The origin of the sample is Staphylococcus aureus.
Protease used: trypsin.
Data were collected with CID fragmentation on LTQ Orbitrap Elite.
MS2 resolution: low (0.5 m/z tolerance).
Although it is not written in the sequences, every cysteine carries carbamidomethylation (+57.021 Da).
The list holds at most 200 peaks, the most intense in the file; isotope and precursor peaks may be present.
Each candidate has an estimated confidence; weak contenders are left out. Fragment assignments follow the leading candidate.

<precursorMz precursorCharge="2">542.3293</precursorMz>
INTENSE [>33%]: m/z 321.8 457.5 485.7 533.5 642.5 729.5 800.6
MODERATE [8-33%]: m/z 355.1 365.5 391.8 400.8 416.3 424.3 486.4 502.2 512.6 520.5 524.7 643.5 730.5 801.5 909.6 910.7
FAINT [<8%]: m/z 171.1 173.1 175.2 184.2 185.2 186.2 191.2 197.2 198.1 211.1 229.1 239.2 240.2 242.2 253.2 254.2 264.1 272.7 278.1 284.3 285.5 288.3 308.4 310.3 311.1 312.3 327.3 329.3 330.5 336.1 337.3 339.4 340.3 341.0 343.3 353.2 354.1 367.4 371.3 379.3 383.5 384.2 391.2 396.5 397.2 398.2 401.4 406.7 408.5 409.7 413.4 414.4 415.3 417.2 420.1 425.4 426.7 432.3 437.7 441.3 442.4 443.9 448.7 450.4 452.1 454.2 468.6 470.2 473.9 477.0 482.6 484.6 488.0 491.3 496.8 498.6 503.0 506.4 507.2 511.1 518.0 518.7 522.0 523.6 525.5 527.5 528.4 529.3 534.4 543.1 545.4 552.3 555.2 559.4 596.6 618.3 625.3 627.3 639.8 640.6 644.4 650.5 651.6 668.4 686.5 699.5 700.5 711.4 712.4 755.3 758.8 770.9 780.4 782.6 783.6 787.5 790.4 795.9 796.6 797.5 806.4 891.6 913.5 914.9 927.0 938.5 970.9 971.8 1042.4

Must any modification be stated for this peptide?
The answer is no.

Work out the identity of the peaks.
175.2 -> y1 +R; 416.3 -> y3 +KI; 642.5 -> y5 +PE; 321.8 -> y5(2+); 729.5 -> y6 +S; 365.5 -> y6(2+); 800.6 -> y7 +A; 400.8 -> y7(2+); 457.5 -> y8(2+) +L; 485.7 -> y9(2+) +G; 284.3 -> b3 +IGL; 442.4 -> b5 +AS; 668.4 -> b7 +PE; 909.6 -> b9 +KI; 711.4 -> y6-H2O; 782.6 -> y7-H2O; 391.8 -> y7-H2O(2+); 337.3 -> b4-H2O; 424.3 -> b5-H2O; 327.3 -> a4; 533.5 -> prec-H2O(2+); 425.4 -> b5-H2O M+1; 643.5 -> y5 M+1; 730.5 -> y6 M+1; 801.5 -> y7 M+1

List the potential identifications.
IGLASPEKIR, 0.99

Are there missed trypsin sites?
Yes, 1; the enzyme did not cut after K8.

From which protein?
DNA-directed RNA polymerase subunit beta' (rpoC, P0C1T4), residues 12 to 21; the same sequence is also encoded elsewhere (other genes: 2).

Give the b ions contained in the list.
b3, b5, b7 and b9.